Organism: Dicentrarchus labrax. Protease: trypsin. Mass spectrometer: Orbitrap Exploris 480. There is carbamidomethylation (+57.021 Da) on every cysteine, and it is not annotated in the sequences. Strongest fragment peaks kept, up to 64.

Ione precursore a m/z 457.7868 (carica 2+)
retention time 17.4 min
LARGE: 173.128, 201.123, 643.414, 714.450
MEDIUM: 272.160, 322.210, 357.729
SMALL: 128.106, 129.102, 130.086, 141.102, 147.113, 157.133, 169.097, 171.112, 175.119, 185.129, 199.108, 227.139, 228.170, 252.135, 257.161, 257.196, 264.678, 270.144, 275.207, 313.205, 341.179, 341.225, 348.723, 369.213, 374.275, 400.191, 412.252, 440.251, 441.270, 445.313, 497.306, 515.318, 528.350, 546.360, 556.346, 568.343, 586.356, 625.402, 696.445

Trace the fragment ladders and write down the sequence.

Neutral precursor mass: 913.559 Da, from m/z 457.7868 at charge 2+.

The y ions, taken from the C-terminus, build up from water plus a proton (19.018):
y1 147.113: +128.095 = K
y2 275.207: +128.094 = K
y3 374.275: +99.068 = V
y4 445.313: +71.038 = A
y5 546.360: +101.047 = T
y6 643.414: +97.054 = P
y7 714.450: +71.036 = A
Interval from the last y ion to the full peptide (MH+): 200.12 = a gap (could be L/I + S, or T + V, in either order)

b series from the N-terminal end, starting value H+ (1.007):
b2 201.123: +200.116 = a gap (could be L/I + S, or T + V, in either order)
b3 272.160: +71.037 = A
b4 369.213: +97.053 = P

From these steps alone: [gap 200.116]APTAVKK.

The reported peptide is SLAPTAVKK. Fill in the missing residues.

200.116 Da is SL, whose residues add up to 200.116.
Whole peptide: calculated 913.560 Da, measured 913.559.

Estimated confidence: near certain, 99%
Labelled peaks:
129.102 y1-H2O
130.086 y1-NH3
141.102 int(AP-CO)
147.113 y1
157.133 int(LA-CO)
169.097 int(AP)
171.112 int(AV)
173.128 a2
185.129 int(LA)
199.108 int(PT)
201.123 b2
228.170 int(VK)
252.135 int(APT-H2O)
257.196 y2-H2O
264.678 y5-H2O 2+
270.144 int(APT)
272.160 b3
275.207 y2
313.205 y6-H2O 2+
322.210 y6 2+
341.179 int(APTA)
348.723 y7-H2O 2+
357.729 y7 2+
369.213 b4
374.275 y3
445.313 y4
497.306 int(PTAVK)
528.350 y5-H2O
546.360 y5
625.402 y6-H2O
643.414 y6
696.445 y7-H2O
714.450 y7